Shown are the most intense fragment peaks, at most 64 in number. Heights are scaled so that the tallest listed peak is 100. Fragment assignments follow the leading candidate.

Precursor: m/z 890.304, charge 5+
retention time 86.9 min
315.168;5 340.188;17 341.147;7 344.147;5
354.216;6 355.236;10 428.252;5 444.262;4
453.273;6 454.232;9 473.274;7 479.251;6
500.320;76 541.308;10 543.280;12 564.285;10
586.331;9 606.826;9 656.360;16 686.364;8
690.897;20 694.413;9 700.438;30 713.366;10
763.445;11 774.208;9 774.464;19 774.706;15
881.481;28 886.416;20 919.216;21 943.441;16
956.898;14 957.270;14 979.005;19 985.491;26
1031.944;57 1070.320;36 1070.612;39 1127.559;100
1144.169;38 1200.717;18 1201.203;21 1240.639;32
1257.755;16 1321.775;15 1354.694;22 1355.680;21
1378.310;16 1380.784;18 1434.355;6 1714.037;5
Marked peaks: {"y4": 500.320, "y6 +TV": 700.438, "y12": 1380.784, "y12++": 690.897, "y20++": 1144.169, "y21++ +L": 1200.717, "y25++": 1434.355, "y27+++ +PE": 1031.944, "b3 +GKE": 315.168, "b4 +I": 428.252, "b5 +D": 543.280, "b6 +I": 656.360, "b8 +DD": 886.416, "b9 +V": 985.491, "b11 +AA": 1127.559, "b11++": 564.285, "b12 +I": 1240.639, "b13 +N": 1354.694, "internal-PEL": 340.188, "internal-NPE": 341.147, "internal-DID": 344.147, "internal-PKQ": 354.216, "internal-LLQ": 355.236, "internal-PELL": 453.273, "internal-INPE": 454.232, "internal-PELLQL": 694.413}
Proposed sequence: GKEIDIDDVAAINPELLQLLPLRPKDSLPLQENVTVPKQK - probable, 90%
Modifications: none
Chemical formula: C199H336N52O62
Calculated mass: 4446.4738 Da
Explained intensity: 59%
Bonds covered: 15 of 39
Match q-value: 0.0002
Protein: Kinesin-like protein KIF2C (Kif2c, Q922S8)
Protein positions: 50-89
Species: Mus musculus
Neutral mass: 4446.484 Da

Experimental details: This sample is of Mus musculus origin. Experimental condition: material: nuclear extract; extract: GFP-trap immunoprecipitate. The digest was prepared with trypsin. Instrument used: Q Exactive HF-X. Fragmentation used: HCD.